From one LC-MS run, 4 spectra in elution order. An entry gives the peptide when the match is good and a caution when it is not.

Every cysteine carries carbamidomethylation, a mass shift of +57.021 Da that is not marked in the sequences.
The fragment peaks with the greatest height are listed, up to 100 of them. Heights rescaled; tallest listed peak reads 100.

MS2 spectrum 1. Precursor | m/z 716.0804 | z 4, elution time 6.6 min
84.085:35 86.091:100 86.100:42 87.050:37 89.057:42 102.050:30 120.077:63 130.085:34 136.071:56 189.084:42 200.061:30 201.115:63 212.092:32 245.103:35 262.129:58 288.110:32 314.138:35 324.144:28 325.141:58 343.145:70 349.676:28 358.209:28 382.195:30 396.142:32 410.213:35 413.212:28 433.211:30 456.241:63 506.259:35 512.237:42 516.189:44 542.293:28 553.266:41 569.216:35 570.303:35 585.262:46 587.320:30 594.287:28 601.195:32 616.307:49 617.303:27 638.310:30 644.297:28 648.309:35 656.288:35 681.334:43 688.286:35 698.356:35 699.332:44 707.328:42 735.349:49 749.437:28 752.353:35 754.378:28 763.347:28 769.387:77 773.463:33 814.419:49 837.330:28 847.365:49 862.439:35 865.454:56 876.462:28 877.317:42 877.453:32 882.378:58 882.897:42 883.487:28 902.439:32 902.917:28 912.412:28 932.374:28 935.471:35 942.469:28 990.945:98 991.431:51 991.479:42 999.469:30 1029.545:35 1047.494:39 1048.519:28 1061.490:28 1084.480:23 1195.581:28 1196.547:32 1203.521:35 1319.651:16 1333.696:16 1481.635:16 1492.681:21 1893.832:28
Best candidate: IDNLNQALSEAEACHFGN[+0.9840]LEQMIDK - 85%
Taxon: Helicobacter pylori
Peak assignments: 130.085: y_1-NH3, 433.211: int FGN[+0.9840]L, 456.241: b_4, 506.259: y_4, 553.266: b_5-NH3, 616.307: y_5-H2O, 617.303: y_5-NH3, 681.334: b_6-NH3, 698.356: b_6, 752.353: b_7-NH3, 769.387: b_7, 865.454: b_8-NH3, 876.462: y_7, 882.378: y_15^2+, 991.479: y_8, 1195.581: y_10, 1203.521: y_21^2+, 1492.681: y_12

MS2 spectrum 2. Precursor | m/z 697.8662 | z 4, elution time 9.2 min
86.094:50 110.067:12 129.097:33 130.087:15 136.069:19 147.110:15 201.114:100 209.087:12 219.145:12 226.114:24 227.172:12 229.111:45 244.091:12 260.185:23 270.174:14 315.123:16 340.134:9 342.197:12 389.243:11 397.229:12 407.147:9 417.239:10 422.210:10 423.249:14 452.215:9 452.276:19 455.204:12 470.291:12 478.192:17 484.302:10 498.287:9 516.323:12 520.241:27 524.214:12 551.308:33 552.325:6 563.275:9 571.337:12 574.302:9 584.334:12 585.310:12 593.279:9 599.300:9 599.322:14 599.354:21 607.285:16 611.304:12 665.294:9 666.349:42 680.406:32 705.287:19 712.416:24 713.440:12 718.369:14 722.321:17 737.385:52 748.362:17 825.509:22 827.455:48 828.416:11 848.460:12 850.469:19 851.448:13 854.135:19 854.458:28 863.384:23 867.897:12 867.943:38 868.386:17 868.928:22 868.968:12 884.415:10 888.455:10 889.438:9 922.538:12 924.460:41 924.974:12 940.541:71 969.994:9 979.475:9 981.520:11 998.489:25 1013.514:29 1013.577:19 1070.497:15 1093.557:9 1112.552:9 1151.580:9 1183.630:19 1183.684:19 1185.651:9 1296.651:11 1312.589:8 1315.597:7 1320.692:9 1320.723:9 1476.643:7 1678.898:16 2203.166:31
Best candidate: DILDKIELIGNEN[+0.9840]HGLYLADQYIK - 80%; alternatively DILDKIELIGN[+0.9840]ENHGLYLADQYIK - 15%
The peaks do not settle the modification site.
Peak assignments, assuming the first: 86.094: imm. L/I, 130.087: y_1-NH3, 147.110: y_1, 342.197: b_3, 478.192: int ADQY, 520.241: int DQYI, 551.308: y_4, 666.349: y_5, 680.406: b_6-H2O, 718.369: y_12^2+, 737.385: y_6, 827.455: b_7, 850.469: y_7, 888.455: b_16^2+, 922.538: b_8-H2O, 924.974: y_16^2+, 940.541: b_8, 969.994: b_17^2+, 981.520: y_17^2+, 1013.514: y_8, 1093.557: y_19-H2O^2+, 1183.630: y_10, 1320.692: y_11

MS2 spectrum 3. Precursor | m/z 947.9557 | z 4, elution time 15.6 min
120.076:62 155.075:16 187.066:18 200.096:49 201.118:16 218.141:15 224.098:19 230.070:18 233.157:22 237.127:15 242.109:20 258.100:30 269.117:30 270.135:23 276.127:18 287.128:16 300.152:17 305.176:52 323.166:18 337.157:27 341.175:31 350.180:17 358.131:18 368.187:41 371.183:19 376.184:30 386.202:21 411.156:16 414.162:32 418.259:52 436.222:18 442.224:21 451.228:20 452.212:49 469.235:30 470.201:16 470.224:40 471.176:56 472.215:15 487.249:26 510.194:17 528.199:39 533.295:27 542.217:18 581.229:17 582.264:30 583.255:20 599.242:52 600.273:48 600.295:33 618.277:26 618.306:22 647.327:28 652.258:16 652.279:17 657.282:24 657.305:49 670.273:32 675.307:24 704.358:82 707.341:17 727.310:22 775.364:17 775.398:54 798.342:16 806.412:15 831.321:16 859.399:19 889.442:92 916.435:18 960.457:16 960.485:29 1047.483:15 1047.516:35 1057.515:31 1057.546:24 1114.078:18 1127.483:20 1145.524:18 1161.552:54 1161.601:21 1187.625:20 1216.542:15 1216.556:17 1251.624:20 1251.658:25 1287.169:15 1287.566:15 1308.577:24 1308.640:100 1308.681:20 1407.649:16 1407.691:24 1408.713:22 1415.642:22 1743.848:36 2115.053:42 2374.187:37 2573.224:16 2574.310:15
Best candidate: QASVTMGPSGN[+0.9840]GGAAGAFLDAALAQHVFNSANAGNDLSAK - 75%; alternatively QASVTMGPSGNGGAAGAFLDAALAQHVFNSANAGNDLSAK as its M+1 isotope - 10%
Either deamidation, or the instrument picked a heavier isotope.
Taxon: Helicobacter pylori
Peak assignments, assuming the first: 305.176: y_3, 368.187: b_4-H2O, 386.202: b_4, 414.162: int PSGN[+0.9840]G, 418.259: y_4, 436.222: y_9-H2O^2+, 469.235: b_5-H2O, 470.224: b_5-NH3, 487.249: b_5, 533.295: y_5, 600.273: b_6-H2O, 647.327: y_6, 657.305: b_7-H2O, 675.307: b_7, 704.358: y_7, 775.398: y_8, 859.399: b_9, 889.442: y_9, 916.435: b_10, 960.485: y_10, 1047.516: y_11, 1057.515: y_21^2+, 1114.078: y_22^2+, 1127.483: b_13-H2O, 1161.552: y_12, 1216.542: b_14, 1251.624: y_25^2+, 1287.566: b_15, 1308.640: y_13, 1407.691: y_14, 1415.642: b_17, 1743.848: y_17, 2374.187: y_23, 2573.224: y_26

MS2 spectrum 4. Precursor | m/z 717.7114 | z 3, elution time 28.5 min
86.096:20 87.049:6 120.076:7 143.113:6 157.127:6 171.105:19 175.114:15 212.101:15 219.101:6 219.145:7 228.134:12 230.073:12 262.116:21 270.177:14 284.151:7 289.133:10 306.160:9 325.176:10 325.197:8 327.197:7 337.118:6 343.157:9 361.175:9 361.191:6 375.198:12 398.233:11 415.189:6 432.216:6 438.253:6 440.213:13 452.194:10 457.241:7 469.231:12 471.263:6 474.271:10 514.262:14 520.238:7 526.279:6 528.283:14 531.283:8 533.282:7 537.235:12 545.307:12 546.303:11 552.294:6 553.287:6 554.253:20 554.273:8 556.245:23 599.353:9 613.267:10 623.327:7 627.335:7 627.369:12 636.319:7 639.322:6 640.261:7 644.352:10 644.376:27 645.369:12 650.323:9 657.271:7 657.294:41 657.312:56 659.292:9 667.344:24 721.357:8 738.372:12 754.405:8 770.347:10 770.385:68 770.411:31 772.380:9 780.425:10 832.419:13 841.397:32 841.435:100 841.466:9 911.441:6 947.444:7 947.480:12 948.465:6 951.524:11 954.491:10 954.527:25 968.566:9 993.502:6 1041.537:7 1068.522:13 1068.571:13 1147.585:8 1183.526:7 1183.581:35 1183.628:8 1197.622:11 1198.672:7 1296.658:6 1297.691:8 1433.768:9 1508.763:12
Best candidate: VAVFNLPNLN[+0.9840]NLAITSYMR - 50%; alternatively VAVFNLPNLNN[+0.9840]LAITSYMR - 50%
The peaks do not settle the modification site.
Taxon: Helicobacter pylori
Peak assignments, assuming the first: 86.096: imm. L/I, 270.177: b_3, 289.133: y_2-NH3, 306.160: y_2, 440.213: int PNLN[+0.9840], 452.194: y_3-NH3, 469.231: y_3, 474.271: int VFNL, 514.262: b_5-NH3, 531.283: b_5, 554.253: int PNLN[+0.9840]N, 556.245: y_4, 644.376: b_6, 657.294: y_5, 667.344: int PNLN[+0.9840]NL, 770.385: y_6, 841.435: y_7, 951.524: b_9-NH3, 954.491: y_8, 968.566: b_9, 1068.571: y_9, 1183.581: y_10, 1197.622: b_11, 1296.658: y_11

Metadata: The sample: organism: Helicobacter pylori. Enzyme: trypsin.